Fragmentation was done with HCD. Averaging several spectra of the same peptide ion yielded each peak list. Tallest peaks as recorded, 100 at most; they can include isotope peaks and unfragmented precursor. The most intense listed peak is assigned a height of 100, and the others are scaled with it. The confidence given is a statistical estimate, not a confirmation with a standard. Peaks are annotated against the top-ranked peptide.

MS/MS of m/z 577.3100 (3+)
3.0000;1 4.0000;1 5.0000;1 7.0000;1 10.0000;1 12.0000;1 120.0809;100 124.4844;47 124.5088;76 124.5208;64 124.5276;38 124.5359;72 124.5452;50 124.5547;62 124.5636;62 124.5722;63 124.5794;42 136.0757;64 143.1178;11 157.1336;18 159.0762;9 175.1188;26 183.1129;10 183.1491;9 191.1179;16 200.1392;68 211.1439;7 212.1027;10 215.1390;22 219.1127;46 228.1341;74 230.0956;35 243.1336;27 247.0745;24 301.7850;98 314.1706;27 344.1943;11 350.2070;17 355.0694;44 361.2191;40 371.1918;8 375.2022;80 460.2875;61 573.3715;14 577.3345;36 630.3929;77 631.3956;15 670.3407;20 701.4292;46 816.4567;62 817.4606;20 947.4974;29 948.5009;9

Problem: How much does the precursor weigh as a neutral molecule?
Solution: The calculation (m/z − 1.00728) × 3 returns 1728.908 Da.

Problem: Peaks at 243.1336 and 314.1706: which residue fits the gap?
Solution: The interval measures 71.0370 and matches alanine (A), residue mass 71.0371.

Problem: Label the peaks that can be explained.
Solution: y1 at 175.1188 | a2 at 215.1390 | b2 at 243.1336 | b3 at 314.1706 | y3-NH3 at 344.1943 | y3 at 361.2191 | internal ALAD at 371.1918 | y4 at 460.2875 | y5 at 573.3715 | y6 at 630.3929 | y6 iso1 at 631.3956 | b7 at 670.3407 | y7 at 701.4292 | y8 at 816.4567 | y8 iso1 at 817.4606 | y9 at 947.4974 | y9 iso1 at 948.5009

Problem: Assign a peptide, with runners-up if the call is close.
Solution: IEALADGIMDAGLVSVR
Assignment confidence: confident, 99%

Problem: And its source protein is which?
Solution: Uncharacterized GST-like protein YibF (yibF, P0ACA1), residues 93 to 109.

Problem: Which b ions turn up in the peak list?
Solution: b2, b3 and b7.